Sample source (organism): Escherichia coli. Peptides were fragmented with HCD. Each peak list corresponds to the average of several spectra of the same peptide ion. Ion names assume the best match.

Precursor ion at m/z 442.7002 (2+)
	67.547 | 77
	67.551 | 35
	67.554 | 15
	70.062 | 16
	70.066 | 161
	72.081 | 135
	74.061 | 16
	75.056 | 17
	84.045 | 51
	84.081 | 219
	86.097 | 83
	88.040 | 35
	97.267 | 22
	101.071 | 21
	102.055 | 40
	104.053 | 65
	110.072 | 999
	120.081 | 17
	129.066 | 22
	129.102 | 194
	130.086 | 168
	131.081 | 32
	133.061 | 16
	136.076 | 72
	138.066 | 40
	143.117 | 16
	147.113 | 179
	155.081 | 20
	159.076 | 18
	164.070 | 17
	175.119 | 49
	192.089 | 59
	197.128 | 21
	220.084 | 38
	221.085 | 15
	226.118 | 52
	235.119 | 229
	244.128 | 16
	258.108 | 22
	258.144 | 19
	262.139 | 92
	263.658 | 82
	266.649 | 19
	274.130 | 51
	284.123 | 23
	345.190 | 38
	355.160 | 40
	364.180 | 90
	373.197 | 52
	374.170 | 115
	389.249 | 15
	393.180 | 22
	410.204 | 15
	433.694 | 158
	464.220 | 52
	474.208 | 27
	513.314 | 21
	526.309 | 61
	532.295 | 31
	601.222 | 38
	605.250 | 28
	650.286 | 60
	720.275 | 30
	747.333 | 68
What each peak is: y(1) +K at 147.113 | y(2) +D at 262.139 | y(3) +M at 393.180 | y(4) +A at 464.220 | y(6) +GE at 650.286 | y(7) +P at 747.333 | y(7)++ at 374.170 | b(2) +HP at 235.119 | y(1)-H2O at 129.102 | y(1)-NH3 at 130.086 | y(2)-H2O at 244.128 | b(3)-H2O at 274.130 | b(5)-H2O at 474.208 | b(6)-H2O at 605.250 | b(7)-H2O at 720.275 | parent-H2O++ at 433.694 | internal-PG at 155.081 | internal-GEA at 258.108 | internal-PGE at 284.123 | internal-PGEA at 355.160 | internal-PGEAMD at 601.222 | immonium P at 70.066 | immonium E-H2O at 84.045 | immonium K-NH3 at 84.081 | immonium D at 88.040 | immonium E at 102.055 | immonium M at 104.053 | immonium H at 110.072
Match: HPGEAMDK - 99%
Mods: none; Elemental formula: C36H57N11O13S; Theoretical neutral mass: 883.3858 Da; Bond coverage: 6 of 7; Protein match: Glutamine synthetase (glnA, P0A9C5); Residues: 388-395; Taxon: Escherichia coli